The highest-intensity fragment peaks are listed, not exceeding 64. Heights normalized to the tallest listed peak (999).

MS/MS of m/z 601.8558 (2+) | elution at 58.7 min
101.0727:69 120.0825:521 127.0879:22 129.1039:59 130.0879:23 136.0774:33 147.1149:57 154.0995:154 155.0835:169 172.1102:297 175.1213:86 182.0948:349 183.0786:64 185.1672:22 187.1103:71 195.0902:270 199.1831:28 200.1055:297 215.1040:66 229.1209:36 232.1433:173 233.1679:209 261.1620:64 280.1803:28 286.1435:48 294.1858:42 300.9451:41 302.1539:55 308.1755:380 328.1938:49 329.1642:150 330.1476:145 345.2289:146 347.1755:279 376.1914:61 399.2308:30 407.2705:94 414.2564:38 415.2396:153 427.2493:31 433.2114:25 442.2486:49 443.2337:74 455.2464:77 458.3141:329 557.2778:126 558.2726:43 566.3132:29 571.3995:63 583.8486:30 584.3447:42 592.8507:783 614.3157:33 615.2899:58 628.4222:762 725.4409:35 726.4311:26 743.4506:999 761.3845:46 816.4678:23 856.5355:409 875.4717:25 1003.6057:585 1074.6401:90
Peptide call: QAFIDGILLGR
Estimated probability: 99%
Monoisotopic mass: 1201.6819 Da; Share of listed intensity explained: 77%; Backbone bonds with an ion: 10 of 10; Residues whose order the peaks leave open: none
Peak annotations:
743.45 → y7
592.85 → prec-H2O^2
628.42 → y6
1003.61 → y9
120.08 → immonium F
856.54 → y8
182.09 → b2-H2O
458.31 → y4
172.11 → a2
200.11 → b2
347.18 → b3
233.17 → int(FI-CO)
232.14 → y2
329.16 → b3-H2O
345.23 → y3
330.15 → b3-NH3
557.28 → b5-H2O
1074.64 → y10
175.12 → y1
443.23 → b4-NH3
101.07 → a1
261.16 → int(FI)
183.08 → b2-NH3
571.40 → y5
376.19 → int(FID)
615.29 → b6-NH3
442.25 → b4-H2O
286.14 → int(IDG)
229.12 → int(ID)
725.44 → y7-H2O
399.23 → int(IDGI)
433.21 → int(FIDG)

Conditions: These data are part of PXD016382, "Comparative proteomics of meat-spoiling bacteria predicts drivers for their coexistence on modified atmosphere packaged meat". Recorded for this sample: material: bacterial cells; medium: meat simulation medium; time: exponential growth phase. Proteolysis: trypsin. Instrument: Q Exactive HF-X, HCD.